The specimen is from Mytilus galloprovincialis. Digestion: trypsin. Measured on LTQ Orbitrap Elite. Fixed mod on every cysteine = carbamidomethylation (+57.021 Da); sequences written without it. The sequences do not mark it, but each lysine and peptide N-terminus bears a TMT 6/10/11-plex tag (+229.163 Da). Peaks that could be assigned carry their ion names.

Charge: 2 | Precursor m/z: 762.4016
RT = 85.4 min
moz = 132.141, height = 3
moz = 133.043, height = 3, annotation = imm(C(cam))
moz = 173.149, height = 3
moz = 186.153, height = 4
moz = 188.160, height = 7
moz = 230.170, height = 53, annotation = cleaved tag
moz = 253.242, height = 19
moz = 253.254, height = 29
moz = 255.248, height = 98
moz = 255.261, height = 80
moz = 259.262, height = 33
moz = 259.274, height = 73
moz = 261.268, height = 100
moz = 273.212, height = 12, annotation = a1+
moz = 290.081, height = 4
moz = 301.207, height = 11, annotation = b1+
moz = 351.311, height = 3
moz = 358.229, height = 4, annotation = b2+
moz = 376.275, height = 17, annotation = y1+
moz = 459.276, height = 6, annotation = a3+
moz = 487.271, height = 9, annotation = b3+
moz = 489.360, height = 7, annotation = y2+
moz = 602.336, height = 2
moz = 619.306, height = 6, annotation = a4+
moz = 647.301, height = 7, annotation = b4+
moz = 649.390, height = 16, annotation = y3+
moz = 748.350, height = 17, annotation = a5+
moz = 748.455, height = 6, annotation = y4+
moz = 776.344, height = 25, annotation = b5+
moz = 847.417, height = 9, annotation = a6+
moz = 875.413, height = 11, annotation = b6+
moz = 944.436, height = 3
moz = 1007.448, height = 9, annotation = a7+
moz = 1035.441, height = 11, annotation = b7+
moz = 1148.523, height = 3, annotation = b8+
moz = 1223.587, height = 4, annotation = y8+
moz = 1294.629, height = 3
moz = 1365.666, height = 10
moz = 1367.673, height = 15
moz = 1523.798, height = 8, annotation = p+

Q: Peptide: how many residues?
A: Length: 9 residues.

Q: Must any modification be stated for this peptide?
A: None to report.

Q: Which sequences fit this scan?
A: AGECEVCIK (confidence 99%)

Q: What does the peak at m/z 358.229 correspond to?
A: mz=358.229; ion=b2+; description=the first 2 residues (AG), charge 1+

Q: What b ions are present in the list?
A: b1, b2, b3, b4, b5, b6, b7 and b8.